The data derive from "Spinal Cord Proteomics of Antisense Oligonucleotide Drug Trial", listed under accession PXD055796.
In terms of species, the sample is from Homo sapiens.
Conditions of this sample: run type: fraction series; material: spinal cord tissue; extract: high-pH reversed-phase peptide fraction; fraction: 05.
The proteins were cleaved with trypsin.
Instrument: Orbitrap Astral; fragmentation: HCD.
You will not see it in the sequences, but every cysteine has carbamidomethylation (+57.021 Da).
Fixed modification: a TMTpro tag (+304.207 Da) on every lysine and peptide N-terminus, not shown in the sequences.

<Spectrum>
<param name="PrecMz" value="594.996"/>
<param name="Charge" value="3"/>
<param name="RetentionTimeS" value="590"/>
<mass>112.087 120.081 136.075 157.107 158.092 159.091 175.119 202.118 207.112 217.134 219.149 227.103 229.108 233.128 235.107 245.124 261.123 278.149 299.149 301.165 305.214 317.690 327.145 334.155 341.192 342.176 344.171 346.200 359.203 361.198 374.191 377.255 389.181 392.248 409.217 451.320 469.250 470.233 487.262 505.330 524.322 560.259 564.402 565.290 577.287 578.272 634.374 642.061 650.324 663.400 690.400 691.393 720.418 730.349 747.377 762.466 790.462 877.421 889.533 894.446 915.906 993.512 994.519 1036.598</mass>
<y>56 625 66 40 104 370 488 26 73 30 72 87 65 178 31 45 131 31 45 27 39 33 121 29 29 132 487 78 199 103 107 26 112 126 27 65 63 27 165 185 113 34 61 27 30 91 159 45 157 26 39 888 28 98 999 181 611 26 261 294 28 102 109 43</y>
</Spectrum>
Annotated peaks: 175.119 (y1); 359.203 (y3); 487.262 (y4); 650.324 (y5); 747.377 (y6); 374.191 (y6 2+); 894.446 (y7); 993.512 (y8); 392.248 (b1); 505.330 (b2); 634.374 (b3); 691.393 (b4); 790.462 (b5); 889.533 (b6); 1036.598 (b7); 157.107 (y1-H2O); 158.092 (y1-NH3); 245.124 (y2-NH3); 341.192 (y3-H2O); 342.176 (y3-NH3); 469.250 (y4-H2O); 470.233 (y4-NH3); 730.349 (y6-NH3); 877.421 (y7-NH3); 663.400 (a4); 762.466 (a5); 233.128 (internal PY-CO); 261.123 (internal PY); 389.181 (internal PYQ); 112.087 (imm R-NH3); 120.081 (imm F); 136.075 (imm Y); 305.214 (cleaved tag); 994.519 (y8 iso1)
First choice: SLEGVVFPYQPSR
Probability: 99%
Modifications: only the fixed ones
Molecular formula: C76[13C]7H128N18[15N]2O23
Theoretical neutral mass: 1781.9637 Da
Matched intensity: 75%
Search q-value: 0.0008
Organism: Homo sapiens
Neutral mass: 1781.966 Da
Order not shown by the fragments: P11-S12